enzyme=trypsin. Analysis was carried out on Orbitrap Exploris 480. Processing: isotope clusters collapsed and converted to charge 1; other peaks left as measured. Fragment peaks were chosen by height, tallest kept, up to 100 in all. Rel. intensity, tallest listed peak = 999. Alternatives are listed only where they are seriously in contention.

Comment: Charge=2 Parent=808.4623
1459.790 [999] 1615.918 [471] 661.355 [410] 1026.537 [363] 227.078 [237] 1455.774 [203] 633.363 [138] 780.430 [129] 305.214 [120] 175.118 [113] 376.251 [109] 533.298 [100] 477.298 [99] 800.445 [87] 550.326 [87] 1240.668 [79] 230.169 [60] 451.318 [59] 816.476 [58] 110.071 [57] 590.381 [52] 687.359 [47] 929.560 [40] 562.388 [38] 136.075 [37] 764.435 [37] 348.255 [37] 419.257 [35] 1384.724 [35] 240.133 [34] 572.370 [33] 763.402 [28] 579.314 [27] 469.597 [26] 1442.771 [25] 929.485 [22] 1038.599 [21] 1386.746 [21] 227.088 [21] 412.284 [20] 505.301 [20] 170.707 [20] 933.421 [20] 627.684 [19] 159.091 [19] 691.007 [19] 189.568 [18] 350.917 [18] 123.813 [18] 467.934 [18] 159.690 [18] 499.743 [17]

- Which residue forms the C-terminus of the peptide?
  That is arginine (R).

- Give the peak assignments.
  175.118	y1
240.133	internal PAA
305.214	cleaved tag
348.255	a1
376.251	b1
477.298	b2
562.388	a3
572.370	b3-18
579.314	internal PELPAA
590.381	b3
687.359	y7
800.445	y8
816.476	b5
929.485	y9
929.560	b6
1026.537	y10
1240.668	y12
1615.918	precursor

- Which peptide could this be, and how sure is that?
  [+304.2071]-ATLPELPAAMAAR
Est. probability: 99%

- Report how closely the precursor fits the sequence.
  Error in ppm: +0.8 (calculated m/z 808.4617).

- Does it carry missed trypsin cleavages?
  There are none.

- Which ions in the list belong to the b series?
  b1, b2, b3, b5 and b6.